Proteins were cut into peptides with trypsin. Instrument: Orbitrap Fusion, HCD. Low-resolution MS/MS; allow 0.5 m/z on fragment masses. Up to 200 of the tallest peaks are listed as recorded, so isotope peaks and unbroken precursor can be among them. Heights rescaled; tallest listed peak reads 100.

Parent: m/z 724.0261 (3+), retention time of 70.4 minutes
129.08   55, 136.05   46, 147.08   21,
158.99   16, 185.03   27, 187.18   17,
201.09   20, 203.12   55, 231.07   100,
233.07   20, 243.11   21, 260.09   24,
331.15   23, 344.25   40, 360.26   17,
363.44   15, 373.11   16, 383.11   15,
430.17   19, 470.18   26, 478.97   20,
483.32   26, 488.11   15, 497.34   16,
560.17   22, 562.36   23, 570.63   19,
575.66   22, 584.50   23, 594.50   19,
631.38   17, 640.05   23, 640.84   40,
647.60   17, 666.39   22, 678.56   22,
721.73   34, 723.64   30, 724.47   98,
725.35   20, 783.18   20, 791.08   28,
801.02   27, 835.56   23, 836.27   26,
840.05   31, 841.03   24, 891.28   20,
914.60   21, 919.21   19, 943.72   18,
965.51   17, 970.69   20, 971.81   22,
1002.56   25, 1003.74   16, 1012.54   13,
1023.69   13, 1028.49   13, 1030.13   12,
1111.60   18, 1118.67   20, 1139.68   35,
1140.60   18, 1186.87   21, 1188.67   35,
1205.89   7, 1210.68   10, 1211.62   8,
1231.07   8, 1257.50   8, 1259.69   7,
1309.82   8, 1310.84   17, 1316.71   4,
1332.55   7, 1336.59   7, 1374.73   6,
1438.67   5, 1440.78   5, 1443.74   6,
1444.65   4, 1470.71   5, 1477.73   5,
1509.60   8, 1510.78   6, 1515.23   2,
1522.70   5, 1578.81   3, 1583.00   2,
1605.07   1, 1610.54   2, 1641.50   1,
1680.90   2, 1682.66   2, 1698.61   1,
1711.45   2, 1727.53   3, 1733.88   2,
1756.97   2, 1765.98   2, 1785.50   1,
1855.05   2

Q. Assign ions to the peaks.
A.
129.08 → y1-H2O
136.05 → imm Y
147.08 → y1
187.18 → y2-NH3
203.12 → a2
231.07 → b2
344.25 → b3
470.18 → y4
570.63 → y10^2+
647.60 → y18^3+
791.08 → y15^2+
840.05 → y16^2+
970.69 → y18^2+
1002.56 → y9
1003.74 → y9 M+1
1012.54 → b19^2+
1139.68 → y10
1140.60 → y10 M+1
1309.82 → y12
1438.67 → y13
1509.60 → y14
1510.78 → y14 M+1

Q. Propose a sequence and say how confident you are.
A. TELFVAAEGIHTGQFVYCGK [99%]

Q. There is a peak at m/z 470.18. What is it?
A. That's y4 at m/z 470.18, in other words the last 4 residues (YCGK), charge 1+.

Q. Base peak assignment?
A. Peak at m/z 231.07, assigned b2: the first 2 residues (TE), charge 1+.

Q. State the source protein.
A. Large ribosomal subunit protein uL2 (rpl8, P41116), residues 73 to 92 (shared; other genes: 1).

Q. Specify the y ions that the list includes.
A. y1, y4, y9, y10, y12, y13, y14, y15, y16 and y18.